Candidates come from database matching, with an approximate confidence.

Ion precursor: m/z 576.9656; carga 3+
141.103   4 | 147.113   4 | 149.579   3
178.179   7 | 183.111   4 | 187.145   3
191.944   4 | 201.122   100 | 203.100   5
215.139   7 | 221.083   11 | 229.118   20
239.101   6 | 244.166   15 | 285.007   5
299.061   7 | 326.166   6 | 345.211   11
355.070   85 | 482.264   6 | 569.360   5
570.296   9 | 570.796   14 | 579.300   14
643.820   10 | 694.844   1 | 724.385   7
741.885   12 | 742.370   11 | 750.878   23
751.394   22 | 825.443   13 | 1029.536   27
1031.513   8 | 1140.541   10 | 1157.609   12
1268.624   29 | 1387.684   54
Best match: DILTEQGFTEIHTPK
P(correct): 0.99
Not ruled out: n/a
Modified residues: none
Chemical formula: C77H121N19O26
Theoretical neutral mass: 1727.8730 Da
Mass error: +1.1 ppm
Share of listed intensity explained: 67%
Backbone bonds with an ion: 11 of 14
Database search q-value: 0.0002
Source protein: Aspartate--tRNA ligase, cytoplasmic (AspRS, Q9XYM1)
Precursor neutral mass: 1727.875 Da
Peak assignments: y1 +K (147.113), y2 +P (244.166), y3 +T (345.211), y4 +H (482.264), y6 +EI (724.385), y7 +T (825.443), y9 +GF (1029.536), y10 +Q (1157.609), y10^2 (579.300), y11^2 +E (643.820), y12 +T (1387.684), y13^2 +L (750.878), b2 +DI (229.118), y10-H2O^2 (570.296), y10-NH3^2 (570.796), y11-H2O (1268.624), y13-H2O^2 (741.885), y13-NH3^2 (742.370), a2 (201.122), int. LT-CO (187.145), int. LT (215.139)

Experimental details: Source species: Drosophila melanogaster. Affinity purification coupled to mass spectrometry was used to identify proteins associated with four Polycomb Response Element DNA-binding factors (Combgap, Psq, Zeste and Adf1) in Drosophila. Nuclear extracts from S2 cells were immunoprecipitated with polyclonal antibodies against each factor or with non-immune rabbit IgG as a control, each in triplicate. The sample: strain: S2 cells; material: nuclear extract; extract: immunoprecipitation eluate. Proteolysis was carried out with trypsin. Measured on Orbitrap Fusion Lumos.